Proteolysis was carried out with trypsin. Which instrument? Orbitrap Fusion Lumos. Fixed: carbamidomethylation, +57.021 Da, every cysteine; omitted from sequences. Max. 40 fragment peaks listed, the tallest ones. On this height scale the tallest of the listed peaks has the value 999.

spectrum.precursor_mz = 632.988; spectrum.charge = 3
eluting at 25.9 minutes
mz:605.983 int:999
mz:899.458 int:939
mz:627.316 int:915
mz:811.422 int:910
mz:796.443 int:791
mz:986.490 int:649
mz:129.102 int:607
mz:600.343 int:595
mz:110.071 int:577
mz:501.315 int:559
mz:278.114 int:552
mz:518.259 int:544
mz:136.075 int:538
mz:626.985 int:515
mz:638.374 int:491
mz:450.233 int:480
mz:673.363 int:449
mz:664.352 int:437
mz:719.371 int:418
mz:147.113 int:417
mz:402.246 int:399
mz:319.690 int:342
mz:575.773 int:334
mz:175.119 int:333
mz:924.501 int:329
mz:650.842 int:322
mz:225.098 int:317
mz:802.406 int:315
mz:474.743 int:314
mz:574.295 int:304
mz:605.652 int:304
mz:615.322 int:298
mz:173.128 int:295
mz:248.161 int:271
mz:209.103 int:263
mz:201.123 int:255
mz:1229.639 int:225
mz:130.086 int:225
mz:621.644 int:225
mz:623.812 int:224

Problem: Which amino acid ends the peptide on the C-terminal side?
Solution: Arginine, i.e. R.

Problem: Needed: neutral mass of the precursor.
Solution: The neutral mass is 1895.942 Da, from (m/z − 1.00728) × 3.

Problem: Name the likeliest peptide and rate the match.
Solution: QM[+15.9949]LAHAASFQGTHVINR
Reliability: secure

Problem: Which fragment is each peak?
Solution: 110.071 imm H | 175.119 y1 | 209.103 int. AH | 319.690 y5++ | 402.246 y3 | 501.315 y4 | 615.322 y11++ | 626.985 precursor-H2O+++ | 627.316 precursor-NH3+++ | 638.374 y5 | 650.842 y12++ | 719.371 y13++ | 796.443 y7 | 924.501 y8 | 1229.639 y11

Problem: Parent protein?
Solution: Dihydrolipoyl dehydrogenase (lpdA, A0A2D3N8D9), residues 314 to 330 (other genes whose proteins hold it: 2).

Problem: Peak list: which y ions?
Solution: y1, y3, y4, y5, y7, y8, y11, y12 and y13.